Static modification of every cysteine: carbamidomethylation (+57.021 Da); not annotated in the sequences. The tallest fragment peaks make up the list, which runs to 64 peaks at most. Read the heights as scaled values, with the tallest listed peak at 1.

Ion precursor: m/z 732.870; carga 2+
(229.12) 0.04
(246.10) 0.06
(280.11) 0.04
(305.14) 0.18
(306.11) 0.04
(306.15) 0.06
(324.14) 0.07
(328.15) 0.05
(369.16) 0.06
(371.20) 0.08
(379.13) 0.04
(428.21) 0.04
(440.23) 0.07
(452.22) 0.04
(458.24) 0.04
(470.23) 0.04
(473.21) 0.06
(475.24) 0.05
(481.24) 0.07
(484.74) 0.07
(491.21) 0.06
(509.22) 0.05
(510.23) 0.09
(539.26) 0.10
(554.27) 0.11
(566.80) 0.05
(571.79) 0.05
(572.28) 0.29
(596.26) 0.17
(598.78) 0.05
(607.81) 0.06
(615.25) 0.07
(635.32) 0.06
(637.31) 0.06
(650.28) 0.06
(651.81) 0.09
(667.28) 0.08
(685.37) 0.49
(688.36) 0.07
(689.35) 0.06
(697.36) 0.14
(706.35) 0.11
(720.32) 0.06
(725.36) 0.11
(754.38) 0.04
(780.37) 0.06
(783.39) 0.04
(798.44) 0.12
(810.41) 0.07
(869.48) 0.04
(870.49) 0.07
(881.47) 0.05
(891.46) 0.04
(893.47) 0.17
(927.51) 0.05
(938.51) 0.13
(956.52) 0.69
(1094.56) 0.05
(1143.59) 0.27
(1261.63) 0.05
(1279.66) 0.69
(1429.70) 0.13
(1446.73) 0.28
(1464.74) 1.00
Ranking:
* ANHWSAIIGGSHSK, probability 99%
Calculated monoisotopic mass: 1463.7270 Da
Share of listed intensity explained: 65%
Bond coverage: 10 of 13
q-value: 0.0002
Protein match: Spondin-1 (SPON1, Q9HCB6)
Protein positions: 228-241
Organism: Homo sapiens
Neutral mass: 1463.725 Da
Assigned peaks: y3 at 371.20 | y4 at 458.24 | y6 at 572.28 | y7 at 685.37 | y8 at 798.44 | y9 at 869.48 | y10 at 956.52 | y11++ at 571.79 | y12 at 1279.66 | y13++ at 697.36 | b4 at 509.22 | b5 at 596.26 | b6 at 667.28 | b7 at 780.37 | b8 at 893.47 | b11 at 1094.56 | y4-H2O at 440.23 | y6-H2O at 554.27 | y10-H2O at 938.51 | y12-H2O at 1261.63 | b3-H2O at 305.14 | b4-H2O at 491.21 | b6-NH3 at 650.28 | b11-NH3++ at 539.26 | parent at 1464.74 | internal HW at 324.14

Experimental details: Organism(s): Homo sapiens. Proteins were subjected to digestion with trypsin. Instrument | timsTOF Pro. Multiply charged fragments may be listed at their singly charged m/z, since the data were charge-deconvoluted.